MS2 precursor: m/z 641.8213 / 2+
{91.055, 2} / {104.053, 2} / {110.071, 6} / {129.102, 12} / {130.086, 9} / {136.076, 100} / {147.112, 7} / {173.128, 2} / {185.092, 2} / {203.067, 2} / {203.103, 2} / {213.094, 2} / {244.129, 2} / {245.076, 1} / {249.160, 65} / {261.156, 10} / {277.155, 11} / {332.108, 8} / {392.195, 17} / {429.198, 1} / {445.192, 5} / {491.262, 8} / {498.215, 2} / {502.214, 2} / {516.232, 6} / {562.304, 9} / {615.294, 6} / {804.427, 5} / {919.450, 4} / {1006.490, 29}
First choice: YLSDEIAVMNK (confident)
Modified residues: none
Formula: C56H91N13O19S
Monoisotopic mass: 1281.6275 Da
Error: +0.4 ppm
Backbone bonds with an ion: 8 of 10
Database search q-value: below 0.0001
From protein: ABC transporter ATP-binding protein (MLI01_02770, A0A4Y4B3W7)
Location: 220-230
Neutral mass: 1281.628 Da
Order taken from the database: Y1-L2, E5-I6
Ions assigned: y1 (147.112); y2 (261.156); y3 (392.195); y4 (491.262); y5 (562.304); y7 (804.427); y8 (919.450); y9 (1006.490); b2 (277.155); y1-H2O (129.102); y1-NH3 (130.086); y2-NH3 (244.129); a2 (249.160); internal SD (203.067); internal DE (245.076); internal SDE (332.108); internal DEIA (429.198); internal LSDE (445.192); imm(M) (104.053); imm(Y) (136.076)

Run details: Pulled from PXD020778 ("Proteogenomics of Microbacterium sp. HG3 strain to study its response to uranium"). Species sampled: Microbacterium sp. Recorded for this sample: strain: HG3. The protease used was trypsin. Instrument used: Q Exactive HF.